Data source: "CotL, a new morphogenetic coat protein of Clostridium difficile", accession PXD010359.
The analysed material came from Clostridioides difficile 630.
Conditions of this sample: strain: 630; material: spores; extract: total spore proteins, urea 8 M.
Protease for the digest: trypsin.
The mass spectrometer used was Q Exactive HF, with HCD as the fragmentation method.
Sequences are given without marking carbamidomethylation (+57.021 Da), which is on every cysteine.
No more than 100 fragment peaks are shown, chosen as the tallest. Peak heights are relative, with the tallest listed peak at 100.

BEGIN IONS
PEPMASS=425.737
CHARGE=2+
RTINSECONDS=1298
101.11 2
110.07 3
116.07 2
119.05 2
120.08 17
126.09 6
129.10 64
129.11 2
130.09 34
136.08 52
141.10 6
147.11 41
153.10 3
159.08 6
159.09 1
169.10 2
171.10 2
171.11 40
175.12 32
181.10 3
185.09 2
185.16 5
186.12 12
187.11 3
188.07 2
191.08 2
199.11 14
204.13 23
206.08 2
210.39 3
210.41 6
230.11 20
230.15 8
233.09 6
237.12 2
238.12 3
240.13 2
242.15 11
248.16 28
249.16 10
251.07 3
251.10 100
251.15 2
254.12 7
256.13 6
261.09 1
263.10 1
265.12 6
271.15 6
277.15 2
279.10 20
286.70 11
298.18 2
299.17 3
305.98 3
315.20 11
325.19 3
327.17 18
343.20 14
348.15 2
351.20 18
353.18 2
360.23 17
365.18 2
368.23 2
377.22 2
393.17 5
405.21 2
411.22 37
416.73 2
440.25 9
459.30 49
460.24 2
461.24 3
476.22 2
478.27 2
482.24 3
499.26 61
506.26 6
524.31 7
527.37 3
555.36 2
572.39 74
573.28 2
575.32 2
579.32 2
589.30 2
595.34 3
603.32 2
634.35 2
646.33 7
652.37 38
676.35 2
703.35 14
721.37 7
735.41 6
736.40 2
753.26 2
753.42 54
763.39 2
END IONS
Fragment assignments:
129.10: y1-H2O
753.42: y7
136.08: Imm-Y
147.11: y1
171.11: a2
652.37: y6
411.22: y3
130.09: y1-NH3
248.16: y2
230.11: internal-TGA
327.17: b4
343.20: internal-TGAI
199.11: b2
242.15: internal-GAI
440.25: b5
230.15: y2-H2O
524.31: y4
256.13: b3
735.41: y7-H2O
299.17: a4
238.12: b3-H2O
181.10: b2-H2O
595.34: y5
603.32: b6
101.11: Imm-K
405.21: internal-GAIY
575.32: a6
298.18: y5 2+
634.35: y6-H2O
Peptide: PTGAIYTK
Assignment confidence: 99%
Mods: none
Chemical formula: C39H63N9O12
Backbone bonds with an ion: 7 of 7
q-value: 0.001
Protein's organism: Clostridioides difficile
Peptide ends: one end was not made by the enzyme
Residues the ladder does not order: none